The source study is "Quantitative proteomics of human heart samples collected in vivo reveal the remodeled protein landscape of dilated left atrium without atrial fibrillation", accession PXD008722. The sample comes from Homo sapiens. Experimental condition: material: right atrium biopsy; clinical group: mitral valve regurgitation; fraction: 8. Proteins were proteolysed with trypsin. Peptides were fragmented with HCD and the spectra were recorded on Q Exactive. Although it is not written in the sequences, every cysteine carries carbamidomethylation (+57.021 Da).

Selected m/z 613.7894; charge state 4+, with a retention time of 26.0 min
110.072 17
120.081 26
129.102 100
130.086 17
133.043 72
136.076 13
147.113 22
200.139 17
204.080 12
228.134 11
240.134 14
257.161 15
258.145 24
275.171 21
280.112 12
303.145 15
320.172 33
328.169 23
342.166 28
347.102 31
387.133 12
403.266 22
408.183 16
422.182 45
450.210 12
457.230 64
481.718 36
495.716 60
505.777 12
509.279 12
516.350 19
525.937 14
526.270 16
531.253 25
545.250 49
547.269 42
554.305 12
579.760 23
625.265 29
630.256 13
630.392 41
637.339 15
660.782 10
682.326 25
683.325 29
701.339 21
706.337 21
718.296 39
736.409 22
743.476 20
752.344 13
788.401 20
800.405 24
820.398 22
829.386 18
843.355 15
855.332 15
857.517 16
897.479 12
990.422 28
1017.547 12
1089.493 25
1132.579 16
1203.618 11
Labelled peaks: 147.113 is y1+ +K | 275.171 is y2+ +Q | 403.266 is y3+ +K | 516.350 is y4+ +L | 630.392 is y5+ +N | 743.476 is y6+ +L | 857.517 is y7+ +N | 1017.547 is y8+ +C | 509.279 is y8++ | 1132.579 is y9+ +D | 1203.618 is y10+ +A | 682.326 is y11++ +C | 320.172 is b2+ +YR | 457.230 is b3+ +H | 683.325 is b5+ +PE | 342.166 is b5++ | 843.355 is b6+ +C | 422.182 is b6++ | 990.422 is b7+ +F | 495.716 is b7++ | 1089.493 is b8+ +V | 545.250 is b8++ | 625.265 is b9++ +C | 660.782 is b10++ +A | 718.296 is b11++ +D | 855.332 is b13++ +CN | 129.102 is y1-H2O+ | 130.086 is y1-NH3+ | 257.161 is y2-H2O+ | 258.145 is y2-NH3+ | 303.145 is b2-NH3+ | 200.139 is int. NL-CO | 228.134 is int. NL | 347.102 is int. CAD | 387.133 is int. PEC | 110.072 is immonium H | 120.081 is immonium F | 133.043 is immonium C(cam) | 136.076 is immonium Y
Candidates, best first:
#1 YRHPECFVCADCNLNLKQK (99%)
Elemental formula: C104H162N32O31S3 | Theoretical neutral mass: 2451.1246 Da | Precursor error: +1.6 ppm | From protein: PDZ and LIM domain protein 3 (PDLIM3, Q53GG5) | Measured neutral mass: 2451.128 Da | Stretches of unproven order: Y1-R2, P4-E5